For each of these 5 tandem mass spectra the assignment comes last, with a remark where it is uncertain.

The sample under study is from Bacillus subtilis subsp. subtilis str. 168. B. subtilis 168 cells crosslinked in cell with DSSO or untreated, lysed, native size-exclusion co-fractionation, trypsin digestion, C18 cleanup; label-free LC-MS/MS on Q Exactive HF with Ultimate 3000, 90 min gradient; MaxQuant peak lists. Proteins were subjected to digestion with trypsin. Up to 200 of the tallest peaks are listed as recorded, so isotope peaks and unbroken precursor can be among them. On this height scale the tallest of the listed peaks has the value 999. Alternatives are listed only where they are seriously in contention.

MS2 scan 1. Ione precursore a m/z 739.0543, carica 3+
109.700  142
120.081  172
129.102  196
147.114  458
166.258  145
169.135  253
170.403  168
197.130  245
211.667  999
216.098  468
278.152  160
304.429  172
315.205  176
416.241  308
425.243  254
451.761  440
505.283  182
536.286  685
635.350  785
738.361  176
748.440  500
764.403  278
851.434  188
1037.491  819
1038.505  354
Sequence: no reliable match

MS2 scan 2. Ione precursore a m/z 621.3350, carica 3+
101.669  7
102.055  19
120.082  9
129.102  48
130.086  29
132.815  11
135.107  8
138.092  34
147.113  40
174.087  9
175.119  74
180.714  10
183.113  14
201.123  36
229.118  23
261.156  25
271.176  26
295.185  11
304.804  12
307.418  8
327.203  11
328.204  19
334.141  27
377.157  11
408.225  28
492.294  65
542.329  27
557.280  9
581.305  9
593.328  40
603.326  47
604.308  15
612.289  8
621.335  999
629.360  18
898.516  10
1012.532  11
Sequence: unidentified

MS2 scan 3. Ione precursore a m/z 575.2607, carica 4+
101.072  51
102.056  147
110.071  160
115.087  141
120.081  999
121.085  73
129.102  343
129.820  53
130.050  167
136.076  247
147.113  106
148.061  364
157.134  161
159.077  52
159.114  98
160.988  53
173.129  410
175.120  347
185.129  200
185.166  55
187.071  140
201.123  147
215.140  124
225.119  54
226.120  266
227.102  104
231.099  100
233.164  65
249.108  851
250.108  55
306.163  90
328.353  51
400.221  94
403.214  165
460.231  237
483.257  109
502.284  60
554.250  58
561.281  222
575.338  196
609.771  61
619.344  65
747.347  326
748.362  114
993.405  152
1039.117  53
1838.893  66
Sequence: FM[Oxidation]HHYNFPQFSVGETGPMR (confidence 90%)
Precursor mass error: -0.4 ppm
Explained peaks: 101.072 is Imm-Q; 102.056 is Imm-E; 110.071 is Imm-H; 120.081 is Imm-F; 121.085 is Imm-F M+1; 136.076 is Imm-Y; 175.120 is y1; 306.163 is y2; 403.214 is y3; 460.231 is y4; 561.281 is y5; 609.771 is b9²⁺; 747.347 is y7; 993.405 is b7

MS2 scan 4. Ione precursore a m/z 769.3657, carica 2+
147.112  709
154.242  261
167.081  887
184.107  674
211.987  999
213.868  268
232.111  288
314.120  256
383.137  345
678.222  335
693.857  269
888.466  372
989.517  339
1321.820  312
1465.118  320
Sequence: QMASMTDAALEEIK (confidence 60%) / something unlisted (confidence 40%)
Explained peaks: 147.112 is y1; 232.111 is a2; 314.120 is b3-NH3; 888.466 is y8; 989.517 is y9

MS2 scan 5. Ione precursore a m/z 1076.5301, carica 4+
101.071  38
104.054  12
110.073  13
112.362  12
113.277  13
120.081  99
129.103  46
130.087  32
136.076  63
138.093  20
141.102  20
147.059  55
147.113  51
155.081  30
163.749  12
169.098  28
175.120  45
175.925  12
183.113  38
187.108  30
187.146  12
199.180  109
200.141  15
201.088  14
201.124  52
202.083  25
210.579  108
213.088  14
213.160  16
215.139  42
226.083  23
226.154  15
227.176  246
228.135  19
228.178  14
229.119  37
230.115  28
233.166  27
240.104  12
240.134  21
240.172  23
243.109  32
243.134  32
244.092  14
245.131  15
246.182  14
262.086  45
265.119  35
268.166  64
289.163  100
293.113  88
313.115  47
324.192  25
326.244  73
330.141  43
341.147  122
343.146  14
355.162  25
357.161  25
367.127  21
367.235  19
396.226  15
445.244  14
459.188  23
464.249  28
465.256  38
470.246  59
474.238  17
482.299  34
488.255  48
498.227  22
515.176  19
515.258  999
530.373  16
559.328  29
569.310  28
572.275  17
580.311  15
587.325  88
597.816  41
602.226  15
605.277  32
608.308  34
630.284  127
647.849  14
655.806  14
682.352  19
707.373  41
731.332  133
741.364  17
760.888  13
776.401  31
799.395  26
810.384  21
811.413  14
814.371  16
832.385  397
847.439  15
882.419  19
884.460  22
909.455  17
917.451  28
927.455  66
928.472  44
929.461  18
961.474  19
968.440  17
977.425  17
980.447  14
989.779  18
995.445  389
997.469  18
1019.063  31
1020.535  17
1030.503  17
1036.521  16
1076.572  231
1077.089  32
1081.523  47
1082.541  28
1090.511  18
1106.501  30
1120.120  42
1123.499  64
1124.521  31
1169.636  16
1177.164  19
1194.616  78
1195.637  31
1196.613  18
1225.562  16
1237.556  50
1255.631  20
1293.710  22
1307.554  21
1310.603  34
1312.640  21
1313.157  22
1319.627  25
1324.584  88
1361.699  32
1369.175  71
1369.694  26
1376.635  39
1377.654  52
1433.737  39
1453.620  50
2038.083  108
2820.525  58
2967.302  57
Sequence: LLVSC[+71.0371]PDQPGIVSAVSAFLFEHGANIIESNQYTTDPEGGR (confidence 90%)
Explained peaks: 101.071 is Imm-Q; 110.073 is Imm-H; 120.081 is Imm-F; 136.076 is Imm-Y; 155.081 is internal-PG; 169.098 is internal-VS-H2O; 175.120 is y1; 187.108 is internal-VS; 199.180 is a2; 200.141 is internal-NI-CO; 202.083 is internal-SN; 213.088 is internal-PD; 213.160 is internal-LV; 215.139 is internal-IE-CO; 227.176 is b2; 228.135 is internal-NI; 228.178 is b2 M+1; 243.109 is internal-NQ; 243.134 is internal-IE; 244.092 is internal-DQ; 262.086 is internal-SC[+71.0371]; 265.119 is internal-YT; 268.166 is internal-PGI; 289.163 is y3; 326.244 is b3; 330.141 is internal-SNQ; 341.147 is internal-PDQ; 357.161 is y7-H2O²⁺; 367.235 is internal-PGIV; 396.226 is internal-QPGI; 459.188 is internal-ESNQ; 474.238 is internal-LVSC[+71.0371]; 498.227 is y9²⁺; 515.258 is y5; 559.328 is a5; 569.310 is b5-H2O; 587.325 is b5; 608.308 is internal-PDQPGI; 630.284 is y6; 731.332 is y7; 799.395 is b7; 814.371 is y8-H2O; 832.385 is y8; 909.455 is b8-H2O; 927.455 is b8; 977.425 is y9-H2O; 995.445 is y9; 1081.523 is b10; 1123.499 is y10; 1194.616 is b11; 1237.556 is y11; 1255.631 is b24²⁺; 1293.710 is b12; 1307.554 is y12-NH3; 1312.640 is b25²⁺; 1324.584 is y12; 1433.737 is b14-H2O; 1453.620 is y13